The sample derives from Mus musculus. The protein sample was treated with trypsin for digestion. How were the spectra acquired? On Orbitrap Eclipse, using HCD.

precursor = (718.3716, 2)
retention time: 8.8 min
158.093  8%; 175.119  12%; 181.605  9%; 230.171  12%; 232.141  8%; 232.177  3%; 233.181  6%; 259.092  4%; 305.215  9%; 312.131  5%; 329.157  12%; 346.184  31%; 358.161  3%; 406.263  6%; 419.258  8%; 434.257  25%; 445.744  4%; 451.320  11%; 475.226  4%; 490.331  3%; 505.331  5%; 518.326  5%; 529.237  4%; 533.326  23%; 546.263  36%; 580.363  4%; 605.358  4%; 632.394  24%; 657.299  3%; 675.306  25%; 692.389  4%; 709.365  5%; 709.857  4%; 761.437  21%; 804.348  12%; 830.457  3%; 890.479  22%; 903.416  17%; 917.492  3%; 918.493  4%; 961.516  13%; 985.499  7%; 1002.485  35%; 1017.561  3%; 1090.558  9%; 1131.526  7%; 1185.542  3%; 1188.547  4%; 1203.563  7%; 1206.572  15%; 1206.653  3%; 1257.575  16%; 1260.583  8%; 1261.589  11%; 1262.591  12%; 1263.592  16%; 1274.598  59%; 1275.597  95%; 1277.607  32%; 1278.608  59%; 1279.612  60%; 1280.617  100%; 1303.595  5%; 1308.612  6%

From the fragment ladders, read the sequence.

Charge 2+ and m/z 718.3716 put the neutral mass of the precursor at 1434.729 Da.

The y-ion series, read from the C-terminus, with a start of 19.018 (water plus a proton):
y1 175.119: +156.101 = R
y2 232.141: +57.022 = G
y3 346.184: +114.043 = N
y4 475.226: +129.042 = E
y5 546.263: +71.037 = A
y6 675.306: +129.043 = E
y7 804.348: +129.042 = E
y8 903.416: +99.068 = V
y9 1002.485: +99.069 = V
MH+ minus the last y ion: 433.25 = E with the terminal +304.21

b ions read from the N-terminal end; the starting point is a proton (1.007):
b1 434.257: +433.250 = E with the terminal +304.21
b2 533.326: +99.069 = V
b3 632.394: +99.068 = V
b4 761.437: +129.043 = E
b5 890.479: +129.042 = E
b6 961.516: +71.037 = A
b7 1090.558: +129.042 = E
Spacing between the final b ion and MH+ minus water: 327.17 = a stretch that the mass alone does not identify

The matched peptide is (tmtpro)-EVVEEAENGR, calculated mass 1434.728 Da.

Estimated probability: 99%
Peaks accounted for: 158.09 (y1-NH3), 175.12 (y1), 232.14 (y2), 305.22 (cleaved tag), 329.16 (y3-NH3), 346.18 (y3), 358.16 (VEE internal), 406.26 (a1), 434.26 (b1), 475.23 (y4), 505.33 (a2), 529.24 (y5-NH3), 533.33 (b2), 546.26 (y5), 632.39 (b3), 657.30 (y6-H2O), 675.31 (y6), 709.37 (prec-H2O 2+), 709.86 (prec-NH3 2+), 761.44 (b4), 804.35 (y7), 890.48 (b5), 903.42 (y8), 961.52 (b6), 1002.49 (y9), 1090.56 (b7)